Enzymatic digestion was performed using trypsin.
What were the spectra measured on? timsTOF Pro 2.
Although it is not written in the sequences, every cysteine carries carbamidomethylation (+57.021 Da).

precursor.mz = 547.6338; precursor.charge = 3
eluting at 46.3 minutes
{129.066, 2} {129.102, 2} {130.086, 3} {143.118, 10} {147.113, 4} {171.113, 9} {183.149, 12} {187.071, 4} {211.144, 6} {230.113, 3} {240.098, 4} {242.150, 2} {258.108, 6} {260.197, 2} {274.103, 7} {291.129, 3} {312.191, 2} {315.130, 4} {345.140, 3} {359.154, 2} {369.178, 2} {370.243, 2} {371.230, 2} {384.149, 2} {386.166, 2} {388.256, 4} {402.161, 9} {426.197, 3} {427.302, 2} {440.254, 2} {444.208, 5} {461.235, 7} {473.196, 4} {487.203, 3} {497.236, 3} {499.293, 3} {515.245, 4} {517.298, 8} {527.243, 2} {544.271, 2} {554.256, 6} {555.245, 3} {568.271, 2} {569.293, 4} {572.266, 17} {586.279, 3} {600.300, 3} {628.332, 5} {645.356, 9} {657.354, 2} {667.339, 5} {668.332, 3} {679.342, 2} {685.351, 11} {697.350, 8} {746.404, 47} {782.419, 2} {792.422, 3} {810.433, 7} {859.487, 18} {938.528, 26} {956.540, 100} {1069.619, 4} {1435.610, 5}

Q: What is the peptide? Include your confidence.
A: VASGEQLPLTQEQIK (99%)

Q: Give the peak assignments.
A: y(8) (956.54), y(6) (746.40), y(8)-H2O (938.53), y(7) (859.49), b(6) (572.27), LP-CO internal (183.15), b(7) (685.35), a(2) (143.12), y(5) (645.36), SGEQ internal (402.16), b(2) (171.11), y(4) (517.30), PLTQEQ internal (697.35), SGE internal (274.10), LP internal (211.14), b(6)-H2O (554.26), EQ internal (258.11), b(5) (444.21), b(7)-H2O (667.34), y(5)-NH3 (628.33), y(9) (1069.62), GEQ internal (315.13), EQ-H2O internal (240.10), GE internal (187.07), PLTQE internal (569.29), y(1) (147.11), y(3) (388.26), TQ internal (230.11), ASGE internal (345.14), b(6)-NH3 (555.25), b(5)-H2O (426.20), y(1)-NH3 (130.09), PLT internal (312.19), y(3)-NH3 (371.23), QL internal (242.15), y(2) (260.20), a(6) (544.27), a(7) (657.35), y(3)-H2O (370.24), QEQ internal (386.17), y(1)-H2O (129.10), TQE internal (359.15)

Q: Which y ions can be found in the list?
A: y1, y2, y3, y4, y5, y6, y7, y8 and y9.

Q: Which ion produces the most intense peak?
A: Assignment for m/z 956.540: y(8), i.e. the last 8 residues (PLTQEQIK), charge 1+.